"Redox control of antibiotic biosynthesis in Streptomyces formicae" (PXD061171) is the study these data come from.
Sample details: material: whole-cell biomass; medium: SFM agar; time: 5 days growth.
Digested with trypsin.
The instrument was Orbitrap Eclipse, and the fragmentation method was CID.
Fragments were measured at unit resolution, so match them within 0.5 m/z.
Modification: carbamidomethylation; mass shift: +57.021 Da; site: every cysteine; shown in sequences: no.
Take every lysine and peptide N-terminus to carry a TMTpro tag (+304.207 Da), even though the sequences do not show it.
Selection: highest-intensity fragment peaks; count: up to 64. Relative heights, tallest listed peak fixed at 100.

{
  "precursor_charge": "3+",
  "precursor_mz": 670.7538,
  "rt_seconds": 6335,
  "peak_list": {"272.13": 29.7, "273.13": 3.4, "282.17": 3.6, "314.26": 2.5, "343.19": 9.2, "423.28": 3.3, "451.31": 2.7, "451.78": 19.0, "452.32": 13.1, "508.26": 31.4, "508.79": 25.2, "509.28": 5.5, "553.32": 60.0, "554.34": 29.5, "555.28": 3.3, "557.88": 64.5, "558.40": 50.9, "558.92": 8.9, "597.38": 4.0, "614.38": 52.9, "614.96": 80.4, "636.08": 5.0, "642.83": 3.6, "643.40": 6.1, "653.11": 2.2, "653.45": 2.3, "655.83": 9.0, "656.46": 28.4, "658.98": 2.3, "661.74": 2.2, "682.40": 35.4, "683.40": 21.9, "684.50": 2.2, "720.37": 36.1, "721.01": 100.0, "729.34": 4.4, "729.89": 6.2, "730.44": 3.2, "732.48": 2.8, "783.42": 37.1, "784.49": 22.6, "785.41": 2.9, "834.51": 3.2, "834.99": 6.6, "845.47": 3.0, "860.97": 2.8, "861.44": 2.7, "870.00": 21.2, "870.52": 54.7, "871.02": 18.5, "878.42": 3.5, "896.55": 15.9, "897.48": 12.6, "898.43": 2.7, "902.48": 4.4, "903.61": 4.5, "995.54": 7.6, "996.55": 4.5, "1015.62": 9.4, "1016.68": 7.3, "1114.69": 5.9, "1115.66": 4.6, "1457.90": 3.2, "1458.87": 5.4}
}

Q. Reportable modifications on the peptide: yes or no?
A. No, nothing to report.

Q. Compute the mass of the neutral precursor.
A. 2009.240 Da, i.e. (m/z − 1.00728) × 3.

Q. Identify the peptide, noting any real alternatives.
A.
- GSGLLLGIVLTEPLAPR, 90%

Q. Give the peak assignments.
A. b9++ 557.88, y5 553.32, b15++ 870.52, b10++ 614.38, y7 783.42, b12-H2O++ 720.37, y6 682.40, b8++ 508.26, y2 272.13, y5 iso1 554.34, y7 iso1 784.49, b7++ 451.78, y8 896.55, b8 1015.62, y3 343.19, b11-H2O++ 655.83, y9 995.54, b8 iso1 1016.68, b9 1114.69, b9 iso1 1115.66, y9 iso1 996.55, b12++ 729.34, b7 902.48, b12 1457.90, b14++ 834.51, b6 845.47, b5 732.48, b15-H2O++ 860.97

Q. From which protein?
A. Acetylornithine aminotransferase (argD, A0A291Q3S8), residues 327 to 343.